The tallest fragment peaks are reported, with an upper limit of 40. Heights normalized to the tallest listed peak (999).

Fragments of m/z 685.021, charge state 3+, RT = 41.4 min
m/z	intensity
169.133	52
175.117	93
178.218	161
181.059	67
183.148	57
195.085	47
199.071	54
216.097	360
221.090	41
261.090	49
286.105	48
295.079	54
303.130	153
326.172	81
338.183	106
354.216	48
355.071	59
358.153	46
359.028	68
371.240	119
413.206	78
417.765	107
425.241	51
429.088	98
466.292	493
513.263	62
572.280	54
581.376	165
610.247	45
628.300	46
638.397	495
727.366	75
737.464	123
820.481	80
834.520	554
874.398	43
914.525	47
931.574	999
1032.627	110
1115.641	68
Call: SQSPIDVM[Oxidation]M[Oxidation]TPPVGPLPVR - 0.99
Formula: C89H149N23O28S2 | Explained intensity: 79% | Backbone bonds with an ion: 14 of 18 | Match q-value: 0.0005 | Protein match: Carbonic anhydrase (A0A075WUA8)
Ions assigned:
175.117	y1 +R
371.240	y3 +PV
581.376	y5 +PL
638.397	y6 +G
737.464	y7 +V
834.520	y8 +P
417.765	y8++
931.574	y9 +P
466.292	y9++
1032.627	y10 +T
216.097	b2 +SQ
303.130	b3 +S
513.263	b5 +PI
628.300	b6 +D
727.366	b7 +V
874.398	b8 +M[Oxidation]
354.216	y3-NH3
199.071	b2-NH3
286.105	b3-NH3
295.079	internal M[Oxidation]M[Oxidation]
326.172	internal PID
413.206	internal SPID
425.241	internal PIDV

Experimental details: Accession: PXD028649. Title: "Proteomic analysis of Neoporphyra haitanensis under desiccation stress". Species sampled: Pyropia haitanensis. Sample conditions: material: thalli; treatment: desiccation to 5% relative water content. The sample was digested using trypsin. The measurements used Orbitrap Fusion Lumos as the mass spectrometer and HCD for fragmentation.